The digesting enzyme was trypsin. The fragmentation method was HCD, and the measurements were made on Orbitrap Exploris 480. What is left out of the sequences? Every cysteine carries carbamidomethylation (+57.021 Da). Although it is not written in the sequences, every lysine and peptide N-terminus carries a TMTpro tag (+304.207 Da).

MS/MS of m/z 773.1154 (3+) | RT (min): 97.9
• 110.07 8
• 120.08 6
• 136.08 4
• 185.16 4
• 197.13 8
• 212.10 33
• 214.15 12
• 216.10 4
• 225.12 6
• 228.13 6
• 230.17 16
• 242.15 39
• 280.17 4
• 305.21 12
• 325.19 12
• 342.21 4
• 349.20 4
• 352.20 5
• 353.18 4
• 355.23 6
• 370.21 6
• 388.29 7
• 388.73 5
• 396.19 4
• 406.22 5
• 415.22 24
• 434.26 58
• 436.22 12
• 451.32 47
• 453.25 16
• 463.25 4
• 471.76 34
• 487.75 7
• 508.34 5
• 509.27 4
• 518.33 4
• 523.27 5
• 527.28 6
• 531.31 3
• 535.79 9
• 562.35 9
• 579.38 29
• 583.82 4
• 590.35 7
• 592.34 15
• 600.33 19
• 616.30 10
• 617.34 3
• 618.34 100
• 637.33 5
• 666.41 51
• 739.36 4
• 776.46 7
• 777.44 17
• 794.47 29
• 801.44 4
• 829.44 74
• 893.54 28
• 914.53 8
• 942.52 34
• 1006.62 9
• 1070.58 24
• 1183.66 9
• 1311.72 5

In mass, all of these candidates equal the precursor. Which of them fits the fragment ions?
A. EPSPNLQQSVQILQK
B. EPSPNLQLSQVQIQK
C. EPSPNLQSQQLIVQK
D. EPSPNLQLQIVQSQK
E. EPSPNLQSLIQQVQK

D. Series b and y, matched ions: 8 for A, 9 for B, 8 for C, 14 for D and 8 for E.

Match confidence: confident, 99%
Explained peaks:
* 212.10 = int PN
* 214.15 = int LQ-CO
* 216.10 = int QS
* 228.13 = int NL
* 242.15 = int LQ
* 305.21 = tag ion
* 325.19 = int PNL
* 355.23 = int LQL
* 370.21 = int QLQ
* 388.73 = y4-H2O++
* 396.19 = int PSPN
* 434.26 = b1
* 451.32 = y1
* 453.25 = int PNLQ
* 509.27 = int PSPNL
* 531.31 = b2
* 562.35 = y2-NH3
* 579.38 = y2
* 590.35 = a3
* 600.33 = b3-H2O
* 618.34 = b3
* 637.33 = int PSPNLQ
* 666.41 = y3
* 776.46 = y4-H2O
* 777.44 = y4-NH3
* 794.47 = y4
* 801.44 = a5
* 829.44 = b5
* 893.54 = y5
* 914.53 = a6
* 942.52 = b6
* 1006.62 = y6
* 1070.58 = b7
* 1183.66 = b8
* 1311.72 = b9